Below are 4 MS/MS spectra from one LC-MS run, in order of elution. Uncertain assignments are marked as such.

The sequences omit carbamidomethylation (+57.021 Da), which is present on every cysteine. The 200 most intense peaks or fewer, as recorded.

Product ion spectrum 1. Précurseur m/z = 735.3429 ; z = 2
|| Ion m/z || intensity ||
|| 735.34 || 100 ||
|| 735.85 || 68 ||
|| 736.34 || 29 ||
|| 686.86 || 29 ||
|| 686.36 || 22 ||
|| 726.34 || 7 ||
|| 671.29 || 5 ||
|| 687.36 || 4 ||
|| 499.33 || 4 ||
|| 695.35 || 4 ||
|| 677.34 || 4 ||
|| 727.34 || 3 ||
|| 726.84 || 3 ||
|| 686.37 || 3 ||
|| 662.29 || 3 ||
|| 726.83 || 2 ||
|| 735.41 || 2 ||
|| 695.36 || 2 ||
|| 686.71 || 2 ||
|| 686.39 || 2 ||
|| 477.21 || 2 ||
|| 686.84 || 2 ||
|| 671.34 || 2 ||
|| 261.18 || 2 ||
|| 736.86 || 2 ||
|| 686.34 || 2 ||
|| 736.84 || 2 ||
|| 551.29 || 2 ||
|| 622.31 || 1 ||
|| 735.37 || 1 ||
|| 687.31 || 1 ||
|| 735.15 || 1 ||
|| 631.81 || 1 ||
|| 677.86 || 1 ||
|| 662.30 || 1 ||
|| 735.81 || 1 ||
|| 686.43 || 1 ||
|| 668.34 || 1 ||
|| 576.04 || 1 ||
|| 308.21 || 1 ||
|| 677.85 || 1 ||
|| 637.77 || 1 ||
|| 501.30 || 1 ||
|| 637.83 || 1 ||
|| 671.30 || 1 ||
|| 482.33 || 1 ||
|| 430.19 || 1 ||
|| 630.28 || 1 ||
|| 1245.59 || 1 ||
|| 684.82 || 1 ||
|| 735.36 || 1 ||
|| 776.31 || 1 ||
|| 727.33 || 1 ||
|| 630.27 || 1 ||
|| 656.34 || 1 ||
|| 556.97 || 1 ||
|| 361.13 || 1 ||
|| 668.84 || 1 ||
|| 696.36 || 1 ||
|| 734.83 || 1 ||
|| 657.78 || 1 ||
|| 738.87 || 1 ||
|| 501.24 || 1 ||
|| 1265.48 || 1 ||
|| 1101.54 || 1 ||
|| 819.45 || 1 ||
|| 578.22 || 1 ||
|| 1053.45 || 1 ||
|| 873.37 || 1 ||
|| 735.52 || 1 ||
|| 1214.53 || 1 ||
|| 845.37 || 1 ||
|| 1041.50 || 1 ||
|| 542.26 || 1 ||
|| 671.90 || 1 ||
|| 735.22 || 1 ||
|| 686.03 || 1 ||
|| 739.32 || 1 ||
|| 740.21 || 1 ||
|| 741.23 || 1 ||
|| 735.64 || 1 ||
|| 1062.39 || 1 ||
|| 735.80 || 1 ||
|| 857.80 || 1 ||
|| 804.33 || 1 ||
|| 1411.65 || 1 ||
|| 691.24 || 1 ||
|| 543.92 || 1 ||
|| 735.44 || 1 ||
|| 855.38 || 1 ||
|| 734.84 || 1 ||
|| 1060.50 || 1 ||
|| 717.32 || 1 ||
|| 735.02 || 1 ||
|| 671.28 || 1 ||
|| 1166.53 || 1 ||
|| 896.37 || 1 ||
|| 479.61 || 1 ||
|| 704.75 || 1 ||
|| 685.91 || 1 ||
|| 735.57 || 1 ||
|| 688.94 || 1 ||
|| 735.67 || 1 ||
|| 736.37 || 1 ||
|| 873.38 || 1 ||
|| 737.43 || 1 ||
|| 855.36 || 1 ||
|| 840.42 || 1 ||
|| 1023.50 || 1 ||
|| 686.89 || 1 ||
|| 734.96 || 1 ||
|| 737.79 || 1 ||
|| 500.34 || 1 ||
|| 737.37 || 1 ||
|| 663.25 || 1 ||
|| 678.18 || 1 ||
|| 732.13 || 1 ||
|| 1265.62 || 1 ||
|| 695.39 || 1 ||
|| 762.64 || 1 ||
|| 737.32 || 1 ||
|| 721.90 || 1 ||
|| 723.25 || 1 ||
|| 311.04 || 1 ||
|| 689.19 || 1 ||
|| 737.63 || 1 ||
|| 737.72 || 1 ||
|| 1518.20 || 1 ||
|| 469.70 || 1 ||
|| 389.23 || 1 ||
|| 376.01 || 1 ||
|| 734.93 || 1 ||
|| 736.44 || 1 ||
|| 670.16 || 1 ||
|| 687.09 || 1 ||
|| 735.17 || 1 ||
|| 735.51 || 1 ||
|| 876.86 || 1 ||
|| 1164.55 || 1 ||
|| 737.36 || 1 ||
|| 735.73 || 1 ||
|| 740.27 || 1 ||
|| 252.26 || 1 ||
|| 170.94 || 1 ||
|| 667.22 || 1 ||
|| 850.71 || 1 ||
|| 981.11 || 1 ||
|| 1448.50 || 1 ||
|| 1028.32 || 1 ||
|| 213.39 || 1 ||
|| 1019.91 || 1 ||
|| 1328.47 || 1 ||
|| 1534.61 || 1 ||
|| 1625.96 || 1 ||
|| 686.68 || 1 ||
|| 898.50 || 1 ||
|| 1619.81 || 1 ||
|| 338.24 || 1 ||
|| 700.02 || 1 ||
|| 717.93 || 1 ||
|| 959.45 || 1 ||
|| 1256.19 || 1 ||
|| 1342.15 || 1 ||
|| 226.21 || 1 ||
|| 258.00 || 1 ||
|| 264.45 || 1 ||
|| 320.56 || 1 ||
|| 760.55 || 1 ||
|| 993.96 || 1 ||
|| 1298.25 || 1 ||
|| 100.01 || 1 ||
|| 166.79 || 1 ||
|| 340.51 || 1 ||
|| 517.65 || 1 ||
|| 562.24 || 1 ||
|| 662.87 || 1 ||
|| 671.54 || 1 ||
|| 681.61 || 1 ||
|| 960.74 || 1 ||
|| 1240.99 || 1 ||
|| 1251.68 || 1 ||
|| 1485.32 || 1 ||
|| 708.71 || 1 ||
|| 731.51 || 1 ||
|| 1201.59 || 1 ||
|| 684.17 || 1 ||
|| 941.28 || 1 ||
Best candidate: RNTEESSS[Phospho]PVRK (good); alternatively RNTEESS[Phospho]SPVRK (speculative)
Localization is not certain.
Chemical formula: C55H97N20O25P | Monoisotopic mass: 1468.6671 Da | Error: +2.8 ppm | Share of listed intensity explained: 38% | Observed mass: 1468.671 Da
Matched peaks for the leading candidate: 499.33 (y4+), 501.24 (b4+), 630.28 (b5+), 717.32 (b6+), 804.33 (b7+), 662.29 (b11++), 1101.54 (y10-H3PO4+), 873.37 (b8-H3PO4+), 686.36 (precursor-H3PO4++), 726.34 (precursor-H2O++), 726.83 (precursor-NH3++), 735.34 (precursor++), 500.34 (y4+ M+1), 726.84 (precursor-H2O++ M+1), 727.33 (precursor-NH3++ M+1), 727.34 (precursor-H2O++ M+2)

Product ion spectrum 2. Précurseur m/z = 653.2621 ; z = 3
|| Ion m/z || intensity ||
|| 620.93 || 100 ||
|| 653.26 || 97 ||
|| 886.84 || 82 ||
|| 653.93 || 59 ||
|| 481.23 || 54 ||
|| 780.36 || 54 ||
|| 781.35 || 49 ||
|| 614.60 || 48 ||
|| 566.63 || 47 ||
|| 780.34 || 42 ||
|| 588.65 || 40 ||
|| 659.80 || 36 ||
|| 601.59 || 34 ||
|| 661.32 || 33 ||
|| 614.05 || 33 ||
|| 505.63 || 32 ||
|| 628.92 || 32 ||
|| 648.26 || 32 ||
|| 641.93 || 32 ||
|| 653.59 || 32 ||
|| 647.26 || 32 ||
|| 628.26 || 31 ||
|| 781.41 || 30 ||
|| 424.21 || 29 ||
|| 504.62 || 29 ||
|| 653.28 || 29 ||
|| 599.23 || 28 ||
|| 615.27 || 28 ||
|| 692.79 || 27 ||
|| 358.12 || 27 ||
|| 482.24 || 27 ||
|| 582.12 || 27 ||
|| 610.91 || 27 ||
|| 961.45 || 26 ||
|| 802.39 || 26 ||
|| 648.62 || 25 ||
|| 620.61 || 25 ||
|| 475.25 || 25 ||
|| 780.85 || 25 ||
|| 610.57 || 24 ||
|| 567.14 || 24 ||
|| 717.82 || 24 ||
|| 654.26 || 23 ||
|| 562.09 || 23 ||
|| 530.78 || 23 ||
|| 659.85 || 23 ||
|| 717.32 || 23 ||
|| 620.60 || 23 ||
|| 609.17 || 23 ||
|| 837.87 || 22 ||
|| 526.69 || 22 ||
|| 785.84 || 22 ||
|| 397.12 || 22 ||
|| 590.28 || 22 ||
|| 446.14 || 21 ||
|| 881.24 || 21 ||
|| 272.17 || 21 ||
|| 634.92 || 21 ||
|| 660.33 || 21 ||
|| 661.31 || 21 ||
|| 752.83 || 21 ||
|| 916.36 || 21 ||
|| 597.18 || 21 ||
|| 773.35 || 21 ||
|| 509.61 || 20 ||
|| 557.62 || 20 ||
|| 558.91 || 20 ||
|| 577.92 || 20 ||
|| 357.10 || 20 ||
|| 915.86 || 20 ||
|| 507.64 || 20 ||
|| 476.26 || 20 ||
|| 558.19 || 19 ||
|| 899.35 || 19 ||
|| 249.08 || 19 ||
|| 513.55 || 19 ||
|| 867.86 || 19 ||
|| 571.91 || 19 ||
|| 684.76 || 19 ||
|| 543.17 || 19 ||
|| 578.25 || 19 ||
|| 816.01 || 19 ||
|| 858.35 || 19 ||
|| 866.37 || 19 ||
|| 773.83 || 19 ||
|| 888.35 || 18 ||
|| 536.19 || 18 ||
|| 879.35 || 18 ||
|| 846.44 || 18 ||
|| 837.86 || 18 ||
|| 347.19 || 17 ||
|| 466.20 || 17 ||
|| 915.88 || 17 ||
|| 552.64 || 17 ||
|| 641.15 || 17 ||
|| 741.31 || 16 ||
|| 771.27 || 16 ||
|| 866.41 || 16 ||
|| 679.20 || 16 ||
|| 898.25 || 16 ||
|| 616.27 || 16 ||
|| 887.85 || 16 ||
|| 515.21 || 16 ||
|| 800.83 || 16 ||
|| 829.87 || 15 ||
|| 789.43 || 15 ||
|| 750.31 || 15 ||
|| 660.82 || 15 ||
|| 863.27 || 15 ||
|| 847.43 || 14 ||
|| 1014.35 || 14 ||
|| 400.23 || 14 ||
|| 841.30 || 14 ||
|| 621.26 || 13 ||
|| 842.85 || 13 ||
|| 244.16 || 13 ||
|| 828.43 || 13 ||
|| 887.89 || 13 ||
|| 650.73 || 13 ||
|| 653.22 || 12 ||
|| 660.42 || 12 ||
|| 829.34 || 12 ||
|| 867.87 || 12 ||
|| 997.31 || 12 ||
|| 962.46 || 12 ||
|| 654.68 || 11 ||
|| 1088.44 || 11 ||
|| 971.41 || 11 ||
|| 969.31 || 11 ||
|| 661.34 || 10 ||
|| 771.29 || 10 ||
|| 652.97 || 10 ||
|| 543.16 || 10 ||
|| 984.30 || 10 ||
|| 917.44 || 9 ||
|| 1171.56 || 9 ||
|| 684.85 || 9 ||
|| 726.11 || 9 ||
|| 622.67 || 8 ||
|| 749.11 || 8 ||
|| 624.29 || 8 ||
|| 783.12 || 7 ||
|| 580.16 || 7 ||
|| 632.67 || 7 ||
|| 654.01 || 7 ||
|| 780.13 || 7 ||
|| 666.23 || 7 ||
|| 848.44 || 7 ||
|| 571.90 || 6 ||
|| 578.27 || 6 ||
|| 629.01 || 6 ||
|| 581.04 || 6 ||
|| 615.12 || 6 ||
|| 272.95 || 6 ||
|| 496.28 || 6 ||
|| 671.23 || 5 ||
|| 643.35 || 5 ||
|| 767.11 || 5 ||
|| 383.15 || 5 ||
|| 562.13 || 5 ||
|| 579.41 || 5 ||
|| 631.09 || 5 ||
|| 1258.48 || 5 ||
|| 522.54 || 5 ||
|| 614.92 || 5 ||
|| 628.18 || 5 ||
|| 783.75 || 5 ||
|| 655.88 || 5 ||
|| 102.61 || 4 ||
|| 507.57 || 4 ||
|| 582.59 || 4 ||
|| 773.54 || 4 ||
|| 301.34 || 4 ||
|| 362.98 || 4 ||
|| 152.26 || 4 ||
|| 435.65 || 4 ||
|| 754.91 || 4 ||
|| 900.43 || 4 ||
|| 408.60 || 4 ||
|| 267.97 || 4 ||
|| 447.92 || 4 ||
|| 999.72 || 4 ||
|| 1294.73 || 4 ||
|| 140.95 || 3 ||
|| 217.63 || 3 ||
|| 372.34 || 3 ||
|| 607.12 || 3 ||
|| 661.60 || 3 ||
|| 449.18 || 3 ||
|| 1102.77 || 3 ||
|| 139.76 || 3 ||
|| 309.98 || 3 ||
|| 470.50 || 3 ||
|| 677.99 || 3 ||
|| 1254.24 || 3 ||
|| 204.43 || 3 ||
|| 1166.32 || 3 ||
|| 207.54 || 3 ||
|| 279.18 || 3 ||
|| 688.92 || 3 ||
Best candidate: GAGDGS[Phospho]DEEVDGKADGAEAK (good)
Chemical formula: C73H117N22O39P | Monoisotopic mass: 1956.7586 Da | Error: +3.0 ppm | Share of listed intensity explained: 27% | Observed mass: 1956.764 Da
Matched peaks: 347.19 (y3+), 475.25 (y5+), 590.28 (y6+), 661.31 (y7+), 846.44 (y9+), 961.45 (y10+), 481.23 (y10++), 659.80 (y13++), 717.32 (y14++), 800.83 (y15++), 829.34 (y16++), 886.84 (y17++), 610.57 (y18+++), 898.25 (b9+), 997.31 (b10+), 684.76 (b14++), 828.43 (y9-H2O+), 1171.56 (y12-H2O+), 780.34 (y16-H3PO4++), 837.86 (y17-H3PO4++), 866.37 (y18-H3PO4++), 671.23 (b8-H3PO4+), 899.35 (b10-H3PO4+), 1014.35 (b11-H3PO4+), 969.31 (a10+), 620.60 (precursor-H3PO4+++), 647.26 (precursor-H2O+++), 653.26 (precursor+++), 610.91 (y18+++ M+1), 653.59 (precursor+++ M+1), 653.93 (precursor+++ M+2), 654.26 (precursor+++ M+3), 717.82 (y14++ M+1), 780.85 (y16-H3PO4++ M+1), 847.43 (y9+ M+1), 848.44 (y9+ M+2), 962.46 (y10+ M+1)

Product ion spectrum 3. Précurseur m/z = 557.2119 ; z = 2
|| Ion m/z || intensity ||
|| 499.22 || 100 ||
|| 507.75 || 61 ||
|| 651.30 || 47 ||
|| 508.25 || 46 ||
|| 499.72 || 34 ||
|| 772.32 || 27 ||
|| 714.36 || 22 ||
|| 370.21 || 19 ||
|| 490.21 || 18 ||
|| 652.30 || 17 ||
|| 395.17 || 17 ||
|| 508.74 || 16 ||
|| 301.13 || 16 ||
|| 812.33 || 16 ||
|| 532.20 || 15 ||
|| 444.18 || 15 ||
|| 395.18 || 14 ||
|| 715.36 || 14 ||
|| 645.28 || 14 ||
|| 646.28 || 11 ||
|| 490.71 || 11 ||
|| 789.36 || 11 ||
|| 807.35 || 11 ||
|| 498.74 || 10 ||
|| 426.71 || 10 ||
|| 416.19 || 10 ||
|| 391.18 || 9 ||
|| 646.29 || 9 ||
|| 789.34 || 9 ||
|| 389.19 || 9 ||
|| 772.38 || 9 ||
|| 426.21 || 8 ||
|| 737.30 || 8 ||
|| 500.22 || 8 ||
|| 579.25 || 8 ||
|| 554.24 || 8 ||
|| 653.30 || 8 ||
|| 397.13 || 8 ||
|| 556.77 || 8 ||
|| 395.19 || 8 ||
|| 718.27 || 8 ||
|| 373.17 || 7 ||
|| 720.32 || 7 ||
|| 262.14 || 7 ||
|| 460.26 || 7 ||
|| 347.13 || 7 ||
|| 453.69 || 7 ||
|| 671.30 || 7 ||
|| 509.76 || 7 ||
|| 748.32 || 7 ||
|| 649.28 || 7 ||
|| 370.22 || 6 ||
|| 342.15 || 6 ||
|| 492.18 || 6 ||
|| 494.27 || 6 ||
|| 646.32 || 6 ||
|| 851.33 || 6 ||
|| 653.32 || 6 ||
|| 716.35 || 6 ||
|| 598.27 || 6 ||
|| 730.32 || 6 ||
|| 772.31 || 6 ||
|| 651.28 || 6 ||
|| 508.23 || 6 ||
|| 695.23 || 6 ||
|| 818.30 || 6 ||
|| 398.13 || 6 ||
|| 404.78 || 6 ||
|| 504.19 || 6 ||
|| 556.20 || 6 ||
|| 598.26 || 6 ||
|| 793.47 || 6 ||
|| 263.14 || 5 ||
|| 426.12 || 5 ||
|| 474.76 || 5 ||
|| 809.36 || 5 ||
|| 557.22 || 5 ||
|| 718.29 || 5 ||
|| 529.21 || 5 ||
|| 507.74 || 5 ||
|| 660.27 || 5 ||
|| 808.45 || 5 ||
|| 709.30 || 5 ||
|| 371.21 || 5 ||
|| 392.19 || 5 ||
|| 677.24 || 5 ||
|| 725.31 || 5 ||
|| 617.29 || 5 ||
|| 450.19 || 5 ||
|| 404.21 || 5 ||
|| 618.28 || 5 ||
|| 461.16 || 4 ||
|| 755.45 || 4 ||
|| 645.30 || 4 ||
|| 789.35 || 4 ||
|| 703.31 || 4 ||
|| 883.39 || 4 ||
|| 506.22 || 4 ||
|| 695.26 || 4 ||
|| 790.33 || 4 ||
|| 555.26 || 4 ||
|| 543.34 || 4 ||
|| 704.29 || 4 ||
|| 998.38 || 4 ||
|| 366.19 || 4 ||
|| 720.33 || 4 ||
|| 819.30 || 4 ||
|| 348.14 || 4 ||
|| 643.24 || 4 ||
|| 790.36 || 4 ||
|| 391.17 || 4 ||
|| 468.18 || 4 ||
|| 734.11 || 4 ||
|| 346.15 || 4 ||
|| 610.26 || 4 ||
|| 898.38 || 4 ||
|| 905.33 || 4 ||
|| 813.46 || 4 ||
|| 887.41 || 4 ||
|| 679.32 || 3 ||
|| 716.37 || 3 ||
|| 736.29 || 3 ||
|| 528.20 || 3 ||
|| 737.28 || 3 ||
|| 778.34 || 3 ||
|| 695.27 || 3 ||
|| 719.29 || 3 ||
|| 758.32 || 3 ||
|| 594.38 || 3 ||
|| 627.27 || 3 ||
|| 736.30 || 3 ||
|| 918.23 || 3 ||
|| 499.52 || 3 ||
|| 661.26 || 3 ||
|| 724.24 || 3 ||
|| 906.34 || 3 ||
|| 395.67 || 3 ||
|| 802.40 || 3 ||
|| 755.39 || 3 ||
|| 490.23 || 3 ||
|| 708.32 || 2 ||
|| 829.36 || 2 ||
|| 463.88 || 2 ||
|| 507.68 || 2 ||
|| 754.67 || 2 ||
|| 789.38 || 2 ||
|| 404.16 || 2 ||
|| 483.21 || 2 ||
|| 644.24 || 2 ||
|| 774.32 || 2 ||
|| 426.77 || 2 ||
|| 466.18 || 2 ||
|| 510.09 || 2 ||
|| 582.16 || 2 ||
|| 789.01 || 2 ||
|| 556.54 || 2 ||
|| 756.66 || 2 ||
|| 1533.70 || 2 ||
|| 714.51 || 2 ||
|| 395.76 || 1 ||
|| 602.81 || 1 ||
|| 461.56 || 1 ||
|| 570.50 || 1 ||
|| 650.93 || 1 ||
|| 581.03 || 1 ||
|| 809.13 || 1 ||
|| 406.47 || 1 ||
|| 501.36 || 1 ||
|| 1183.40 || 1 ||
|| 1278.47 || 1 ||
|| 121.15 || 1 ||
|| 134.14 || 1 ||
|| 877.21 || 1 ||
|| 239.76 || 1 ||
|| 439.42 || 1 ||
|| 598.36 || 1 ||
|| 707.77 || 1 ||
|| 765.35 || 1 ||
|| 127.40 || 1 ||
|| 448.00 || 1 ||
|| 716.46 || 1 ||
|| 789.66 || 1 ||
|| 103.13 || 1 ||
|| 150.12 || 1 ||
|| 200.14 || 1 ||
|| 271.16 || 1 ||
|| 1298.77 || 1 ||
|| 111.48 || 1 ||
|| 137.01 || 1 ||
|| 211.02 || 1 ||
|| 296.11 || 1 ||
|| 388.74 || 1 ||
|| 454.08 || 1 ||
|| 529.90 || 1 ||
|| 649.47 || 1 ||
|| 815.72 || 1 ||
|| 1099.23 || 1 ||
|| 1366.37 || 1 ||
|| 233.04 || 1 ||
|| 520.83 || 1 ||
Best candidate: [Gln->pyro-Glu]-QPSS[Phospho]PYEDK (good)
Chemical formula: C45H65N10O21P | Monoisotopic mass: 1112.4063 Da | Error: +2.6 ppm | Share of listed intensity explained: 11% | Observed mass: 1112.409 Da
Matched peaks: 262.14 (y2+), 391.18 (y3+), 554.24 (y4+), 651.30 (y5+), 818.30 (y6+), 905.33 (y7+), 373.17 (y3-H2O+), 720.32 (y6-H3PO4+), 807.35 (y7-H3PO4+), 652.30 (y5+ M+1), 653.30 (y5+ M+2), 819.30 (y6+ M+1), 906.34 (y7+ M+1)

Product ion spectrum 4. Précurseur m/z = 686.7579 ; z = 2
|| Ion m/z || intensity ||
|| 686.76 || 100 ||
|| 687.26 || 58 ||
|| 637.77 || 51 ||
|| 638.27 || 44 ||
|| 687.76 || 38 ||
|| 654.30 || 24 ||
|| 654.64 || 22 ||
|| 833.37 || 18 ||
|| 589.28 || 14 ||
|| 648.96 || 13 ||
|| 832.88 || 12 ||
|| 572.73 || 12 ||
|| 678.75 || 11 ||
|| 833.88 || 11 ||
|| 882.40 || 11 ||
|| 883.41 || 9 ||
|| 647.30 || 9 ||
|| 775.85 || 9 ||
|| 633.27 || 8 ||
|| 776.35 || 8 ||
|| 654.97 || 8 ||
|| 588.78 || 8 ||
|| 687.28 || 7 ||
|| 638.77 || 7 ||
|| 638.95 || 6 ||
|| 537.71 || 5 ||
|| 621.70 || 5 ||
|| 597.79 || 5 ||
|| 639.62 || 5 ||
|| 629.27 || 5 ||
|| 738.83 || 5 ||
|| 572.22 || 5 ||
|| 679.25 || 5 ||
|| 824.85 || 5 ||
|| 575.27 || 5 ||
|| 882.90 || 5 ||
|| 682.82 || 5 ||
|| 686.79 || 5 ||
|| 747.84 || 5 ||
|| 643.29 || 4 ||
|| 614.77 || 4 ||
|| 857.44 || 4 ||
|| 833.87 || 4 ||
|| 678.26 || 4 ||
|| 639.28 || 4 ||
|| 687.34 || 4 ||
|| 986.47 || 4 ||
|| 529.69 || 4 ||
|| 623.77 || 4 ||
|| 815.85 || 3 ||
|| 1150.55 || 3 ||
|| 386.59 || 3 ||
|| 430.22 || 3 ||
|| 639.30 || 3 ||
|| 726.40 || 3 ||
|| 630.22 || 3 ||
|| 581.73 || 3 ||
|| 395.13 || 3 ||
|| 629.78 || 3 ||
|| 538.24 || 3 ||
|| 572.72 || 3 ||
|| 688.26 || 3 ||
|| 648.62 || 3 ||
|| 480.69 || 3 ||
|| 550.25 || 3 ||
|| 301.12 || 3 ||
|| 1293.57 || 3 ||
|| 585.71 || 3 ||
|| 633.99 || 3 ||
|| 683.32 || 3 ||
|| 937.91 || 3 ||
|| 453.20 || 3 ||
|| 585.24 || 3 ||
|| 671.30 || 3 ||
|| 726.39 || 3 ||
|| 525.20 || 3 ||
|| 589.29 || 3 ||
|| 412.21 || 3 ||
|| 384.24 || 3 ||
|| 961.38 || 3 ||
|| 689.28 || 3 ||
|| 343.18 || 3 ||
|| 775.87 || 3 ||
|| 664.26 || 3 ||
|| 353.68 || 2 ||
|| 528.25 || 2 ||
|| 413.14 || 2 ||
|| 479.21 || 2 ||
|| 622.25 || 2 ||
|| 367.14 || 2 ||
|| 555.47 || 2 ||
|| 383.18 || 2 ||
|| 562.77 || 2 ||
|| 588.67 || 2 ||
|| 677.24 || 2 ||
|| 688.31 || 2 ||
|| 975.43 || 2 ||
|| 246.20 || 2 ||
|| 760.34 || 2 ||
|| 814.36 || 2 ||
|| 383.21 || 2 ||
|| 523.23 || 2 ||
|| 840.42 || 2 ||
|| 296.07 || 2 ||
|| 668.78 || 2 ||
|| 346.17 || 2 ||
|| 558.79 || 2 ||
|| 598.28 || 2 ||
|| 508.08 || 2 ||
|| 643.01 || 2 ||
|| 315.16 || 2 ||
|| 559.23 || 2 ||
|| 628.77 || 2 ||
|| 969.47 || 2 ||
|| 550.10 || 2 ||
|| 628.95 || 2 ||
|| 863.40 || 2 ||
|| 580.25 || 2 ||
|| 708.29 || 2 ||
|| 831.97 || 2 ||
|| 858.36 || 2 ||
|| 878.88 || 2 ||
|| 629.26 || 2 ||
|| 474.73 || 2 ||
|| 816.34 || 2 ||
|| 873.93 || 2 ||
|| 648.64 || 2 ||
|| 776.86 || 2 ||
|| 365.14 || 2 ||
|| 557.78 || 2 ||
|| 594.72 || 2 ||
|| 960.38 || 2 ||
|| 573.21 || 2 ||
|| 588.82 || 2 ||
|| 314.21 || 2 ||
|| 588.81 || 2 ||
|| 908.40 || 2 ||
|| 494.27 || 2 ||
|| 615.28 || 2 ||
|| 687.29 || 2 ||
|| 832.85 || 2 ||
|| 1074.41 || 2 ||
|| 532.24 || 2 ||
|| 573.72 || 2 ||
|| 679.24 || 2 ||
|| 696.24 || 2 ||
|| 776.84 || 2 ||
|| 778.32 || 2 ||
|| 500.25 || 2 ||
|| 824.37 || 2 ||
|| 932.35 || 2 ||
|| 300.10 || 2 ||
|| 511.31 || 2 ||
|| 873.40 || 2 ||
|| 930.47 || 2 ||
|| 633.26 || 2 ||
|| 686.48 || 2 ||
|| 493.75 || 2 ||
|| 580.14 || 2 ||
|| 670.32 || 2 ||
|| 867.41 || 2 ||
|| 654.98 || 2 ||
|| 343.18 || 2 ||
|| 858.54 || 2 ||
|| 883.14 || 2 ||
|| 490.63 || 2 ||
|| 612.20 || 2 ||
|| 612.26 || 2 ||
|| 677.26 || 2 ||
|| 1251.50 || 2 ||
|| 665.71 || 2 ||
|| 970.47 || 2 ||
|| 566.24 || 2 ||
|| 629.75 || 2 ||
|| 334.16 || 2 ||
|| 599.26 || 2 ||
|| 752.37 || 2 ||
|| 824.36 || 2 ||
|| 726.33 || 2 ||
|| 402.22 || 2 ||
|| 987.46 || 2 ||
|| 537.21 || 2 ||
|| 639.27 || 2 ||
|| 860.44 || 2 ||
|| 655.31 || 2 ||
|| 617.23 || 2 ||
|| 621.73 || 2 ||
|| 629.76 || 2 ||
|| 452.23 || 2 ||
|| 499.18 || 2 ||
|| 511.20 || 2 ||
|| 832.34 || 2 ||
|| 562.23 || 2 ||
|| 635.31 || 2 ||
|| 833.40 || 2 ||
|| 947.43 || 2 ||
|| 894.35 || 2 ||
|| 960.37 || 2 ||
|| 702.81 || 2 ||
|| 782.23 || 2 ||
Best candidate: WRS[Phospho]PSHENS[Phospho]I (tentative); alternatively WRSPS[Phospho]HENS[Phospho]I (tentative)
Localization is not certain.
Observed mass: 1371.501 Da
Matched peaks for the leading candidate: 413.14 (y3+), 679.24 (y5+), 343.18 (b2+), 960.38 (b7+), 480.69 (b7++), 1074.41 (b8+), 537.71 (b8++), 315.16 (y3-H3PO4+), 395.13 (y3-H2O+), 383.18 (y7-H3PO4++), 932.35 (y8-H3PO4+), 412.21 (b3-H3PO4+), 677.24 (b5-NH3+), 572.22 (b9-H3PO4++), 612.20 (b9-H2O++), 637.77 (precursor-H3PO4++), 678.26 (precursor-NH3++), 686.76 (precursor++), 572.72 (b9-H3PO4++ M+1), 573.21 (b9-H3PO4++ M+2), 638.27 (precursor-H3PO4++ M+1), 638.77 (precursor-H3PO4++ M+2), 639.28 (precursor-H3PO4++ M+3), 687.26 (precursor++ M+1)

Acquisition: Derived from Homo sapiens. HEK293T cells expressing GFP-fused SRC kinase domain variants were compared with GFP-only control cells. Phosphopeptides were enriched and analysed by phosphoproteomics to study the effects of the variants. Conditions of this sample: strain: HEK293T; material: cell lysate; extract: TiO2 phosphopeptide enrichment; genotype: GFP only (control). The digesting enzyme was trypsin.